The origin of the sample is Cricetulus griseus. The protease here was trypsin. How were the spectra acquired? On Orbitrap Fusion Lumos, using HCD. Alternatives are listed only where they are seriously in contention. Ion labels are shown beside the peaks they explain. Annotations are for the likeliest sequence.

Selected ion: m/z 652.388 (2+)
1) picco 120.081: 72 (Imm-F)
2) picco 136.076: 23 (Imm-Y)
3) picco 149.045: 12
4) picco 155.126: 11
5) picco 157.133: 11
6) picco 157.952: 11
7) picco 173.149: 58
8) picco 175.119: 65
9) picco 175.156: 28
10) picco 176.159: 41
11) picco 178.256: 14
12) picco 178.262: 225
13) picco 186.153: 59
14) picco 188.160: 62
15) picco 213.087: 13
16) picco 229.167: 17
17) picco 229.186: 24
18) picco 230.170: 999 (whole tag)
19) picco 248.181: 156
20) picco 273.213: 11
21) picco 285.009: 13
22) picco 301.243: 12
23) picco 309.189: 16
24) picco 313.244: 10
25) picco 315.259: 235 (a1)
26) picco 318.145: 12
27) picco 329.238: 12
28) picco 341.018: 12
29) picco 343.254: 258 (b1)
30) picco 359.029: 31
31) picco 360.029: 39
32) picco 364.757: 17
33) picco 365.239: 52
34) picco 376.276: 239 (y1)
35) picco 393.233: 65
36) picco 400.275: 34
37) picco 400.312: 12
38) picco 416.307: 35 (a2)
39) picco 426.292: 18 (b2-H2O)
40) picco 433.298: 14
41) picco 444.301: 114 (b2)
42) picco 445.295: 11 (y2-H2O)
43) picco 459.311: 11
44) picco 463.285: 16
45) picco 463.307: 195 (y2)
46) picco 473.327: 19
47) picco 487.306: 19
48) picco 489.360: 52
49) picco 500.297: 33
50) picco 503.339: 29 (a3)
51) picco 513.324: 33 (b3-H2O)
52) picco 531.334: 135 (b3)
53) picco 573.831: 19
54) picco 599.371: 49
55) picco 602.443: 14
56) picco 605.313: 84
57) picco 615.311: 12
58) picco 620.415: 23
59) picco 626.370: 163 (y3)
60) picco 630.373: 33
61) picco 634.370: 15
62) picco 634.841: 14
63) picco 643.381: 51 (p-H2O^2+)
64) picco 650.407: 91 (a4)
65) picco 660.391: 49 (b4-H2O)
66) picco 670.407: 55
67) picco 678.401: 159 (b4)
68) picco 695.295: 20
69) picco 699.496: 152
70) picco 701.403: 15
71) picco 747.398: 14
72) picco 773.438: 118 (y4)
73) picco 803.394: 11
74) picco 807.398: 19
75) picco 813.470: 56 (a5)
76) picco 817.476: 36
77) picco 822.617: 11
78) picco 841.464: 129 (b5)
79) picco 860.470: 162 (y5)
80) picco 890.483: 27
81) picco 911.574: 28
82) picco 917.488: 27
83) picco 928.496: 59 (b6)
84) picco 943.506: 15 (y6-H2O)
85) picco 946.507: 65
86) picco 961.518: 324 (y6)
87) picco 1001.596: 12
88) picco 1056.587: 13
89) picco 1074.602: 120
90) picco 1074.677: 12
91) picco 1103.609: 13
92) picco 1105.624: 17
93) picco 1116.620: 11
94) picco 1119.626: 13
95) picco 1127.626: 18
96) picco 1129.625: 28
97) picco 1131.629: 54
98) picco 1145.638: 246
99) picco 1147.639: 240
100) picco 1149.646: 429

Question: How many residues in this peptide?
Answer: 7 amino acid residues.

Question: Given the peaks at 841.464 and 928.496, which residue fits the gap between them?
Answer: Gap of 87.032 observed, consistent with residue mass 87.032 for serine (S).

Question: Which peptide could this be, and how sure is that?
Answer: [TMT6plex]-LTSFYSK[TMT6plex] (prob. 98%)

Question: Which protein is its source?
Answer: Zinc phosphodiesterase ELAC protein 2 (Elac2, A0A9J7GFK2), residues 403 to 409.

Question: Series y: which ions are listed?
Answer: y1, y2, y3, y4, y5 and y6.

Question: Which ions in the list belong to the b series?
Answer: b1, b2, b3, b4, b5 and b6.

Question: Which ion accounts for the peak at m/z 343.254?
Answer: m/z 343.254 is labelled b1, which refers to the first residue (L), charge 1+.